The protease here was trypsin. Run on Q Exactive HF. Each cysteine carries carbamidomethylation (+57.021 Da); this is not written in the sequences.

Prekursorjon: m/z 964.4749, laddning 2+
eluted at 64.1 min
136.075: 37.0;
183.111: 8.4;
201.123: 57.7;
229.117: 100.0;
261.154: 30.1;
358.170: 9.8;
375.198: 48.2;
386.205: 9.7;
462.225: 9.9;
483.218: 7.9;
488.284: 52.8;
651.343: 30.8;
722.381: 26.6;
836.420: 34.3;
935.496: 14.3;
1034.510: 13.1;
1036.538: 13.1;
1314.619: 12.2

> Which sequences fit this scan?
VELGSQDYTVNAYLNNK
Conf.: 99%

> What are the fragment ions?
mz,ion
261.15,y2 +NK
375.20,y3 +N
488.28,y4 +L
651.34,y5 +Y
722.38,y6 +A
836.42,y7 +N
935.50,y8 +V
1036.54,y9 +T
1314.62,y11 +DY
229.12,b2 +VE
358.17,y3-NH3
201.12,a2
386.21,int LGSQ
136.08,immonium Y

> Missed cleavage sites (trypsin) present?
None.

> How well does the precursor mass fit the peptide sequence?
We calculate m/z 964.4734, so the error is +1.5 ppm.